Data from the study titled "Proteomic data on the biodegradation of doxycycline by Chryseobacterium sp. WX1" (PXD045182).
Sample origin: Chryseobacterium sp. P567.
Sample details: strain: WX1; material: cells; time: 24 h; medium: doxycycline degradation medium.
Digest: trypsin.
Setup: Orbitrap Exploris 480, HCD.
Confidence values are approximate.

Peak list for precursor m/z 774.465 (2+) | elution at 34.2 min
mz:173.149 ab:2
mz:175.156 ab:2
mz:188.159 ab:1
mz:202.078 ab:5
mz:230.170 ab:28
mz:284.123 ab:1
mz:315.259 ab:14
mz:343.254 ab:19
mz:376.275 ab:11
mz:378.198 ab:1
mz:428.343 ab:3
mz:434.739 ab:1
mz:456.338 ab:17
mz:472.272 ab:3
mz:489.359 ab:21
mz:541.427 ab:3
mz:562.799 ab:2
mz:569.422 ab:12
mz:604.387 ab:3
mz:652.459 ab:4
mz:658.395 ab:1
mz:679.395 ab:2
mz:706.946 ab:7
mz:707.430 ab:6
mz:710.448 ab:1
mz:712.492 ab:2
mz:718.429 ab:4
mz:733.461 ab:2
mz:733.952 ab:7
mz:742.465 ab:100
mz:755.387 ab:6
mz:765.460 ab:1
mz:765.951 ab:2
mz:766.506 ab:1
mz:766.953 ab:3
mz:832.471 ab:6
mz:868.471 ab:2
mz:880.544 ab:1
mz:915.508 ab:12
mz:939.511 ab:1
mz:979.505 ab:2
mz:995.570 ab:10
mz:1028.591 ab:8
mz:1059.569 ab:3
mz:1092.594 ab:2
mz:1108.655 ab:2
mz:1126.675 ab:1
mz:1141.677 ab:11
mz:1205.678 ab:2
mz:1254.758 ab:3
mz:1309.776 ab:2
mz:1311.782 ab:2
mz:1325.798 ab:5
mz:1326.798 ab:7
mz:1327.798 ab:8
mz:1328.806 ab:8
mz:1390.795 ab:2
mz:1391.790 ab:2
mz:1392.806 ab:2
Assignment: (tmt)-ILLM(ox)NNDLK(tmt) 99%
Modified residues: a TMT 6/10/11-plex tag on the N-terminus, oxidation on M4 and a TMT 6/10/11-plex tag on K9 | Monoisotopic mass: 1546.9158 Da | Explained intensity: 74% | Backbone bonds with an ion: 8 of 8
Peaks accounted for: cleaved tag (230.170), a(1) (315.259), b(1) (343.254), y(1) (376.275), a(2) (428.343), b(2) (456.338), y(2) (489.359), a(3) (541.427), b(3) (569.422), y(3) (604.387), b(4)-64 (652.459), y(4) (718.429), precursor-64(2+) (742.465), precursor-18(2+) (765.460), precursor-17(2+) (765.951), b(5)-64 (766.506), y(5) (832.471), b(6)-64 (880.544), y(6)-64 (915.508), y(6) (979.505), b(7)-64 (995.570), y(7)-64 (1028.591), b(7) (1059.569), y(7) (1092.594), b(8)-64 (1108.655), y(8)-64 (1141.677), y(8) (1205.678)